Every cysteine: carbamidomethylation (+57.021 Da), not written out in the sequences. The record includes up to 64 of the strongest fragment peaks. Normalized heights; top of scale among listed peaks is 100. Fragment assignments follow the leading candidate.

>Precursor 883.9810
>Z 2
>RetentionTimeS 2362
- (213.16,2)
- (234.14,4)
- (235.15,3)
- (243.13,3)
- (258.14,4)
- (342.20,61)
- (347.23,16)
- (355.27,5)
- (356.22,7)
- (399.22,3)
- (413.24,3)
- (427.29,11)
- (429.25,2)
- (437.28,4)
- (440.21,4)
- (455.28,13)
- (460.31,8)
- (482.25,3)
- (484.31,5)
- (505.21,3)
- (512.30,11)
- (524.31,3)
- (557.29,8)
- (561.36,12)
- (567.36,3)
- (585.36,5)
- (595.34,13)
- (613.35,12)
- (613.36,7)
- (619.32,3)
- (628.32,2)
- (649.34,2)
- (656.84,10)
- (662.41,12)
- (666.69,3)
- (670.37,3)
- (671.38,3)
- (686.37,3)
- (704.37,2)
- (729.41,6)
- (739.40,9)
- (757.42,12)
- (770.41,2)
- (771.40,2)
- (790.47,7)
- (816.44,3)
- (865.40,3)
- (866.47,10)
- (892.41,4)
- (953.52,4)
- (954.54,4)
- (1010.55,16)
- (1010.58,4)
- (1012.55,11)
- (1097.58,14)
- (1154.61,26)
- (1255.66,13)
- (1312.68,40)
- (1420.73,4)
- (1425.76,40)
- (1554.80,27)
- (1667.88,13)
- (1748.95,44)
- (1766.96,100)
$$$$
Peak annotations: b2 = 213.16, y2 = 234.14, b3 = 342.20, y3 = 347.23, int. LEI = 356.22, int. LEIG = 413.24, a4 = 427.29, b4-18 = 437.28, b4 = 455.28, y4 = 460.31, a5 = 484.31, b5 = 512.30, y5 = 561.36, a6 = 585.36, b6-18 = 595.34, b6 = 613.35, y12-18^2 = 619.32, y12^2 = 628.32, y13^2 = 656.84, y6 = 662.41, b7 = 670.37, y14-18^2 = 704.37, a8 = 729.41, b8-18 = 739.40, b8 = 757.42, y7 = 790.47, y8 = 953.52, y9 = 1010.55, y10 = 1097.58, y11 = 1154.61, y12 = 1255.66, y13 = 1312.68, b14 = 1420.73, y14 = 1425.76, y15 = 1554.80, y16 = 1667.88, p = 1766.96
Potential peptides:
  VLEIGTGSGYQTTILSK | 99%
Elemental formula: C78H131N19O27
Calculated monoisotopic mass: 1765.9462 Da
Precursor mass error: +0.7 ppm
Bonds covered: 15 of 16
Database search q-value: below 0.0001
Protein match: Protein-L-isoaspartate O-methyltransferase (pcm, B8GX51)
Protein's organism: Caulobacter vibrioides
Order not fixed by the main ion series: S16-K17

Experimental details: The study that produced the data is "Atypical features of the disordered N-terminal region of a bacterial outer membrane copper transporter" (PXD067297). The sample originates from Caulobacter vibrioides NA1000. Experimental condition: strain: NA1000; medium: PYE. The digest was prepared with trypsin. The instrument was timsTOF Pro.